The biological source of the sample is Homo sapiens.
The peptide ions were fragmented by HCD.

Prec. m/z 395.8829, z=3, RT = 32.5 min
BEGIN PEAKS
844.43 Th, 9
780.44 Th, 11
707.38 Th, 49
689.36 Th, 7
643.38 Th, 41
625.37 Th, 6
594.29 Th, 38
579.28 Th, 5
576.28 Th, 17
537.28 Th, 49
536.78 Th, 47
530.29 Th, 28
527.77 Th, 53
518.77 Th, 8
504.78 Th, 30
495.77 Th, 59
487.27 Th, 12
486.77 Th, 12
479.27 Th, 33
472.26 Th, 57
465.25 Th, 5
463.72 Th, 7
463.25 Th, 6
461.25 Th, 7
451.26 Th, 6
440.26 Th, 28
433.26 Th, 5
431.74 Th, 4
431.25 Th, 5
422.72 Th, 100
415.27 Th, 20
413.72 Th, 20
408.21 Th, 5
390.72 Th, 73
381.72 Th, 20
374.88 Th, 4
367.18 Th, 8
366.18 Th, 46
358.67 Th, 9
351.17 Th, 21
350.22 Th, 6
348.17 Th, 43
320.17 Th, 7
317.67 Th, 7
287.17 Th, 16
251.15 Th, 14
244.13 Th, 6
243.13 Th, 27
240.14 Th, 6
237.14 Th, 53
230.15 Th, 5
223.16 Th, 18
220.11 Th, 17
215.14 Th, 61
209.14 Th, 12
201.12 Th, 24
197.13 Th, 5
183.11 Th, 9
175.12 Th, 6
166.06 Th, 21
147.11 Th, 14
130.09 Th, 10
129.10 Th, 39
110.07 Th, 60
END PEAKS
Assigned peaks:
147.11,y1+ +K
351.17,y3+ +GM[+15.9949]
594.29,y5+ +DK
844.43,y7+ +HI
422.72,y7++
472.26,y8++ +V
536.78,y9++ +E
243.13,b2+ +LE
479.27,b4+ +VH
240.14,b4++
707.38,b6+ +ID
129.10,y1-H2O+
130.09,y1-NH3+
230.15,y2-CH4SO+
287.17,y3-CH4SO+
415.27,y4-CH4SO+
530.29,y5-CH4SO+
576.28,y5-H2O+
643.38,y6-CH4SO+
780.44,y7-CH4SO+
390.72,y7-CH4SO++
413.72,y7-H2O++
440.26,y8-CH4SO++
463.25,y8-H2O++
504.78,y9-CH4SO++
527.77,y9-H2O++
461.25,b4-H2O+
689.36,b6-H2O+
215.14,a2+
451.26,a4+
209.14,int VH-CO
223.16,int HI-CO
237.14,int VH
251.15,int HI
348.17,int EVH-H2O
350.22,int VHI
366.18,int EVH
465.25,int VHID
110.07,Imm-H
537.28,y9++ isotope
What it could be: {"LEVHIDKGM[+15.9949]K": "very strong, 99%"}
PTMs: oxidation on M9; Elemental formula: C51H88N14O16S; Theoretical neutral mass: 1184.6223 Da; Matched intensity: 82%; Backbone bonds with an ion: 8 of 9; From protein: DnaJ homolog subfamily A member 1 (DNAJA1, P31689); Species: Homo sapiens; Stretches of unproven order: G8-M9